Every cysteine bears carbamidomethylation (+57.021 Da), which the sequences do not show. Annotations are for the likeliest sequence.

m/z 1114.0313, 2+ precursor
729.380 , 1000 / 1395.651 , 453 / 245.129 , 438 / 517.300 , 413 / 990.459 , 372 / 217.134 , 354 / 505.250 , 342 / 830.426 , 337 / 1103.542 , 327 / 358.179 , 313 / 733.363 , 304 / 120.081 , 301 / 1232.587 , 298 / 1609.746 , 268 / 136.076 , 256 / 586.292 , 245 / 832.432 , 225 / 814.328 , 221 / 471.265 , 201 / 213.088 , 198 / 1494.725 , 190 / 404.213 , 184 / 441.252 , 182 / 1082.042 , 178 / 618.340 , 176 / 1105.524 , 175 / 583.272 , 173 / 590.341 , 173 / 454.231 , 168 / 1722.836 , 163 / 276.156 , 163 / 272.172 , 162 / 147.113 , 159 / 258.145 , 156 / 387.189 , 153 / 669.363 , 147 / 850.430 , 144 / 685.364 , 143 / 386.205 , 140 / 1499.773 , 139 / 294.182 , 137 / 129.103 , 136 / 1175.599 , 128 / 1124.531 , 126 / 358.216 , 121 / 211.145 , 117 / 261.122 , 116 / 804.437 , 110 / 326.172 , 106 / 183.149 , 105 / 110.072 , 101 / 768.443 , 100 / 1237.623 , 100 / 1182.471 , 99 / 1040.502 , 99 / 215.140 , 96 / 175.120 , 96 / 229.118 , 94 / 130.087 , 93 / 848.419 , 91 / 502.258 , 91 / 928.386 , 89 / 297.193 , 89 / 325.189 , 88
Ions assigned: 147.113 [y1 +K], 276.156 [y2 +E], 404.213 [y3 +Q], 517.300 [y4 +L], 729.380 [y6 +PD], 830.426 [y7 +T], 990.459 [y8 +C], 1103.542 [y9 +L], 1232.587 [y10 +E], 1395.651 [y11 +Y], 1494.725 [y12 +V], 1609.746 [y13 +D], 1722.836 [y14 +L], 1040.502 [y17^2+ +PLM(ox)], 245.129 [b2 +FP], 358.216 [b3 +L], 505.250 [b4 +M(ox)], 618.340 [b5 +L], 733.363 [b6 +D], 832.432 [b7 +V], 1124.531 [b9 +YE], 1237.623 [b10 +L], 129.103 [y1-H2O], 130.087 [y1-NH3], 258.145 [y2-H2O], 386.205 [y3-H2O], 387.189 [y3-NH3], 441.252 [b4-CH4SO], 669.363 [b6-CH4SO], 217.134 [a2], 590.341 [a5], 804.437 [a7], 1082.042 [parent-CH4SO^2+], 1105.524 [parent-NH3^2+], 183.149 [int(PL-CO)], 211.145 [int(PL)], 213.088 [int(PD)], 229.118 [int(LD)], 326.172 [int(PDL)], 358.179 [int(PLM(ox))], 454.231 [int(PDLQ)], 471.265 [int(PLM(ox)L)], 583.272 [int(PDLQE)], 586.292 [int(PLM(ox)LD)], 685.364 [int(PLM(ox)LDV)], 120.081 [immonium F], 136.076 [immonium Y]
Shortlist:
#1 FPLM(ox)LDVYELCTPDLQEK	0.99
Mods: oxidation on M4 | Formula: C100H155N21O32S2 | Calculated monoisotopic mass: 2226.0588 Da | Mass error: -4.8 ppm | Intensity explained: 84% | Bond coverage: 16 of 17 | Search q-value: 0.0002 | Observed mass: 2226.048 Da | Order not shown by the fragments: P13-D14

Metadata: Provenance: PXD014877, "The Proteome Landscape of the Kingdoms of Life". The proteins were cleaved with trypsin. The instrument was Q Exactive, and the fragmentation method was HCD.